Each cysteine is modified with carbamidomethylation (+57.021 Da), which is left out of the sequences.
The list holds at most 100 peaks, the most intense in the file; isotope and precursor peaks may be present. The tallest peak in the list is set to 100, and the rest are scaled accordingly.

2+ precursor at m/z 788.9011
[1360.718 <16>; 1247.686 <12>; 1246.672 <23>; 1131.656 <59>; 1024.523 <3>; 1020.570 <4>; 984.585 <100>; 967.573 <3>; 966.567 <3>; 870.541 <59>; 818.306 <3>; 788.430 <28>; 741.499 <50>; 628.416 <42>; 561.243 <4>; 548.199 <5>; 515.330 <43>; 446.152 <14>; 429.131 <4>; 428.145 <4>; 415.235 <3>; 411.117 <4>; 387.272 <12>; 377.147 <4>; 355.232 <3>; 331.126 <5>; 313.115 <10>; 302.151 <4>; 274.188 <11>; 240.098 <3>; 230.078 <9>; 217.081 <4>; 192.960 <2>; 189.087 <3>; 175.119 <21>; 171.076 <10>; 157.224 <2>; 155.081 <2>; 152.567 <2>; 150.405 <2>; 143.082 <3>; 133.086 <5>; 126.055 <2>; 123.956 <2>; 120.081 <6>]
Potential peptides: {"N[Deamidated]TNDFNELIQIVR": 0.99}
PTMs: deamidation on N1
Chemical formula: C68H109N19O24
Calculated mass: 1575.7893 Da
Mass error: -1.0 ppm
Matched intensity: 85%
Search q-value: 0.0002
Protein match: Flocculation protein FLO11 (LOC113504399, A0A7E5WQ43)
Species: Trichoplusia ni
Neutral mass: 1575.788 Da
Ion assignments:
984.585 → y8
1131.656 → y9
870.541 → y7
741.499 → y6
515.330 → y4
628.416 → y5
1246.672 → y10
175.119 → y1
1360.718 → y11
446.152 → b4
1247.686 → y10 isotope
387.272 → y3
274.188 → y2
313.115 → b3-H2O
230.078 → int(ND)
120.081 → imm F
331.126 → b3
377.147 → int(NDF)
428.145 → b4-H2O
217.081 → b2
429.131 → b4-NH3
967.573 → y8-H2O isotope
966.567 → y8-H2O
189.087 → a2
355.232 → int(LIQ)

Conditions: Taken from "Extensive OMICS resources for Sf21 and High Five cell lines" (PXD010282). Species listed for the study: Spodoptera frugiperda and Trichoplusia ni. Sample conditions: strain: High Five; material: cells; extract: tryptic peptides, high pH reversed-phase prefractionated; method: MaxQuant Andromeda peak list, HCD FTMS. Enzyme used for proteolysis: trypsin. The software merged each recognised isotope cluster into one peak at charge 1.